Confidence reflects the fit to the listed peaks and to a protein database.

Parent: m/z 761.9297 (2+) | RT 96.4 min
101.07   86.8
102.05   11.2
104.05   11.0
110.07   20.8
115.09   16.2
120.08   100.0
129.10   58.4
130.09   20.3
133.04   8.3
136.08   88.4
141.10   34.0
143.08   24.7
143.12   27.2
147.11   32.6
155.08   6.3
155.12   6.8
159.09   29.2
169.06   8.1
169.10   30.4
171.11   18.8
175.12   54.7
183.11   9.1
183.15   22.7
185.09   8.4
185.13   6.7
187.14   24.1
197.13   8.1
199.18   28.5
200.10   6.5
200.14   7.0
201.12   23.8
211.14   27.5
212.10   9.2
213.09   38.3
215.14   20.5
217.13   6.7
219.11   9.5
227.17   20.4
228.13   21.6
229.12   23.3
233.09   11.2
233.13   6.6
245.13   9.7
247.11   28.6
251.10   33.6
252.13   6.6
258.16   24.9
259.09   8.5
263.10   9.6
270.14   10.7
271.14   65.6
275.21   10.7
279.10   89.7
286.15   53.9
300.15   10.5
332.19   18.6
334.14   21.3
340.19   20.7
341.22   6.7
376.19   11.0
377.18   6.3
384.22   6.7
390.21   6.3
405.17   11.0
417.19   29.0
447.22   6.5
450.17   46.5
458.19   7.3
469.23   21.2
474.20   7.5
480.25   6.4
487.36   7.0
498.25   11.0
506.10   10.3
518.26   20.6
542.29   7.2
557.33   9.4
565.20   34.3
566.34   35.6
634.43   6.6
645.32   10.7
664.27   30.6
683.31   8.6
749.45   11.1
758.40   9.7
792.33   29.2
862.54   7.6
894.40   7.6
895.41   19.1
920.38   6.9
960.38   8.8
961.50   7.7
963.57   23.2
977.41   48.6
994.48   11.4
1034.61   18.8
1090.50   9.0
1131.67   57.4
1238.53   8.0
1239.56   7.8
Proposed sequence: YDLPATIDFIVKK
ID confidence: firm, 99%
Mods: none
Elemental formula: C73H115N15O20
Theoretical neutral mass: 1521.8443 Da
Precursor error: +0.4 ppm
Bonds covered: 8 of 12
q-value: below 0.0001
Protein match: Gastric triacylglycerol lipase (LIPF, P07098)
Protein positions: 148-160
Protein's organism: Homo sapiens
Precursor neutral mass: 1521.845 Da
Order not shown by the fragments: Y1-D2, P4-T6, I10-V11
Matched peaks:
m/z 120.08: imm(F)
m/z 279.10: b2
m/z 136.08: imm(Y)
m/z 129.10: y1-18
m/z 1131.67: y10
m/z 566.34: y10(2+)
m/z 251.10: a2
m/z 147.11: y1
m/z 130.09: y1-17
m/z 749.45: y6
m/z 376.19: int(IDF)
m/z 498.25: int(PATID)
m/z 645.32: int(PATIDF)
m/z 275.21: y2
m/z 270.14: int(PAT)
m/z 557.33: y10-18(2+)
m/z 862.54: y7
m/z 487.36: y4
m/z 252.13: int(PAT-18)
m/z 634.43: y5

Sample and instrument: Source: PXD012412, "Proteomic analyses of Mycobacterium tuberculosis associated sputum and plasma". Species in the dataset: Mycobacterium tuberculosis and Homo sapiens. Experimental condition: extract: FASP tryptic digest. Digestion: trypsin. These are HCD spectra acquired on Q Exactive.